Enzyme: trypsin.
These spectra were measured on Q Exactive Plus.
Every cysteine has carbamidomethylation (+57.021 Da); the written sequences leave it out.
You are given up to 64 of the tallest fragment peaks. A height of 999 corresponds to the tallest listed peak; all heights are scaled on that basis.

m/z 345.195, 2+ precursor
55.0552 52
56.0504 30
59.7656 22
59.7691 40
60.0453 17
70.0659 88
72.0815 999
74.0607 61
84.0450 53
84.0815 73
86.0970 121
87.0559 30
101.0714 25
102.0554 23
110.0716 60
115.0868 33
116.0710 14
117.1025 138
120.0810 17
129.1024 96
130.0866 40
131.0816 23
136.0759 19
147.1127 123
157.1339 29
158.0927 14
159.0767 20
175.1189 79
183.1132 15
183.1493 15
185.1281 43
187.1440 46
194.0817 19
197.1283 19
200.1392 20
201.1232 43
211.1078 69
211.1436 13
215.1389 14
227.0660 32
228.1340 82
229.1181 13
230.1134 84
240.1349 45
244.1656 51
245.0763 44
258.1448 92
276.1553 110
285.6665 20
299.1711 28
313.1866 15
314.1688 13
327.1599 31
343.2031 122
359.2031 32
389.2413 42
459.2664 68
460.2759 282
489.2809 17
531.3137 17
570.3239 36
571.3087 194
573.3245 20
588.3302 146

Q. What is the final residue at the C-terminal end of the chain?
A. Lysine [K].

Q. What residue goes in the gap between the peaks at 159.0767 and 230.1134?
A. The peaks are 71.0367 apart, matching alanine (A) with residue mass 71.0371.

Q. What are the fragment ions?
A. 60.0453 immonium S, 84.0450 immonium E-H2O, 84.0815 immonium K-NH3, 86.0970 immonium L/I, 102.0554 immonium E, 129.1024 y1-H2O+, 130.0866 y1-NH3+, 131.0816 a2+, 147.1127 y1+, 159.0767 b2+, 230.1134 b3+, 258.1448 y2-H2O+, 276.1553 y2+, 314.1688 int ALE, 389.2413 y3+, 460.2759 y4+, 531.3137 y5+

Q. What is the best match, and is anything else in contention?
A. ASAALEK [high]

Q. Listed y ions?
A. y1, y2, y3, y4 and y5.

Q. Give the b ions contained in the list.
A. b2 and b3.